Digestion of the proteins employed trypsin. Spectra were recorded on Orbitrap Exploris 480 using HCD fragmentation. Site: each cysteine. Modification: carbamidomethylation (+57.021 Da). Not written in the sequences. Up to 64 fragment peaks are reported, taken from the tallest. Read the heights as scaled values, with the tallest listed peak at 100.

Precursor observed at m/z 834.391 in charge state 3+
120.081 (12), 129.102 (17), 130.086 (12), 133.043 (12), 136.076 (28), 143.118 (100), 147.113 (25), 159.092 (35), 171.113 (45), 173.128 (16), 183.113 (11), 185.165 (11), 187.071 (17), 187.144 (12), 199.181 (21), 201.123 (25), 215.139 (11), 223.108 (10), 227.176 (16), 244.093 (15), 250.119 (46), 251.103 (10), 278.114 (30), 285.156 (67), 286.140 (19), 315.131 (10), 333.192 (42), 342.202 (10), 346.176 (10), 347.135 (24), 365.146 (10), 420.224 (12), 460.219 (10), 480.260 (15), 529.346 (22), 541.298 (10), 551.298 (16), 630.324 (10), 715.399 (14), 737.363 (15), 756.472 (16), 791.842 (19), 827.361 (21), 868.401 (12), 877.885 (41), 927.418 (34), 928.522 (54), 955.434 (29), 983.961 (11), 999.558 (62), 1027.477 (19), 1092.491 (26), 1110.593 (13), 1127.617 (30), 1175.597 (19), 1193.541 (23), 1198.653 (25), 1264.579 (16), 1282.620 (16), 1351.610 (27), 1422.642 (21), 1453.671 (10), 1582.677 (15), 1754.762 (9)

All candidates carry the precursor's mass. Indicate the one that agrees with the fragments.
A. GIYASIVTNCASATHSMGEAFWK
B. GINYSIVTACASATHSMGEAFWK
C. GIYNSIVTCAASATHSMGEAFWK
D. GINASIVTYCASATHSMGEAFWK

Choice B, GINYSIVTACASATHSMGEAFWK. Matched b and y ions stand at 15 for A, 22 for B, 19 for C and 16 for D.

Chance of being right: 0.99
Labelled peaks: y1 = 147.113; y2 = 333.192; y3 = 480.260; y4 = 551.298; y6 = 737.363; y7 = 868.401; y8 = 955.434; y9 = 1092.491; y10 = 1193.541; y11 = 1264.579; y12 = 1351.610; y13 = 1422.642; y14 = 1582.677; y14 2+ = 791.842; y15 2+ = 827.361; y16 = 1754.762; y16 2+ = 877.885; y17 2+ = 927.418; y18 2+ = 983.961; y19 2+ = 1027.477; b2 = 171.113; b3 = 285.156; y1-H2O = 129.102; y1-NH3 = 130.086; b6-H2O = 630.324; a2 = 143.118; int(SI-CO) = 173.128; int(SI-H2O) = 183.113; int(GE) = 187.071; int(SI) = 201.123; int(YS-CO) = 223.108; int(NY-CO) = 250.119; int(YS) = 251.103; int(NY) = 278.114; int(NYS-H2O) = 347.135; int(NYS) = 365.146; immonium F = 120.081; immonium C(cam) = 133.043; immonium Y = 136.076; immonium W = 159.092
Another precursor seems to contribute: LLDQAQAGDNIGALLR, charge 2, m/z 834.46; its peaks: b2 = 227.176; b3 = 342.202; y5 = 529.346; b5 = 541.298; y7 = 756.472; y9 = 928.522; y10 = 999.558; y11 = 1127.617; y12 = 1198.653